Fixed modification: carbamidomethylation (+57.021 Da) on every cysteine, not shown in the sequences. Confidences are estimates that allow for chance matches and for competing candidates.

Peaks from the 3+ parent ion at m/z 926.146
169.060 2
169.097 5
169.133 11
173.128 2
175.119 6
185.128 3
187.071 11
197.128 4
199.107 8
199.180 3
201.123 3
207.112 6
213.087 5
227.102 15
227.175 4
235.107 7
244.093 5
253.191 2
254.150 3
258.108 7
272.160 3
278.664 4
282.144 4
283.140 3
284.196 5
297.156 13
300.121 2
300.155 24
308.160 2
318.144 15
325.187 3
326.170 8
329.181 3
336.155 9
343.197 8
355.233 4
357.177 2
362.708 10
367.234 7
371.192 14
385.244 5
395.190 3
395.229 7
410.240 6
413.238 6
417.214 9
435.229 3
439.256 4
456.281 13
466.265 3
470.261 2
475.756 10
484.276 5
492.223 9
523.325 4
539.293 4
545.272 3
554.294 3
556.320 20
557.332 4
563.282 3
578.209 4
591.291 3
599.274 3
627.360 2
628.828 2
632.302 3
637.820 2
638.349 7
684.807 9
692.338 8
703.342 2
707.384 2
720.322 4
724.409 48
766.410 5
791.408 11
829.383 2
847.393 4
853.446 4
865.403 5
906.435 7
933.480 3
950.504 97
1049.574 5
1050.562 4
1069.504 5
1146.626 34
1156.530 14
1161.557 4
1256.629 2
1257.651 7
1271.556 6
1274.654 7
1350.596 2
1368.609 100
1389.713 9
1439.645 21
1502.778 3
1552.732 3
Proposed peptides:
- SFTVQSAGSPAQLIDQPVPEPAPGQVR (secure)
Molecular formula: C122H194N34O40 | Monoisotopic mass: 2775.4192 Da | Explained intensity: 54% | Source protein: Oxidoreductase, zinc-binding dehydrogenase family (SPO2960, Q5LP88) | Organism: Ruegeria pomeroyi
Peak labels: 169.097 is int. PA; 169.133 is int. PV-CO; 173.128 is int. TV-CO; 175.119 is y1; 197.128 is int. PV; 199.107 is int. PE-CO; 199.180 is int. LI-CO; 201.123 is int. TV; 207.112 is a2; 227.102 is int. PE; 227.175 is int. LI; 235.107 is b2; 244.093 is int. DQ; 278.664 is y5++; 283.140 is int. PGQ; 297.156 is int. PAQ; 308.160 is a3; 318.144 is b3-H2O; 325.187 is int. QPV; 326.170 is int. VPE; 329.181 is int. TVQ; 336.155 is b3; 355.233 is int. QLI; 357.177 is int. IDQ; 362.708 is y7++; 395.190 is int. PEPA; 410.240 is int. PAQL; 417.214 is b4-H2O; 470.261 is int. QLID; 475.756 is y9++; 523.325 is int. PAQLI; 539.293 is y5-NH3; 545.272 is b5-H2O; 556.320 is y5; 563.282 is b5; 627.360 is y6; 632.302 is b6-H2O; 638.349 is int. PAQLID; 703.342 is b7-H2O; 707.384 is y7-NH3; 724.409 is y7; 847.393 is b9-H2O; 853.446 is y8; 865.403 is b9; 933.480 is y9-NH3; 950.504 is y9; 1049.574 is y10; 1146.626 is y11; 1161.557 is b12; 1256.629 is b13-H2O; 1257.651 is y12-NH3; 1389.713 is y13

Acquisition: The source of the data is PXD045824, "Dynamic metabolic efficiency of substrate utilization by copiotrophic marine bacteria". The study covers Alteromonas macleodii and Ruegeria pomeroyi DSS-3. Conditions of this sample: strain: DSS-3; material: cells; medium: acetate. Protease used: trypsin. Acquisition was done on Orbitrap Fusion.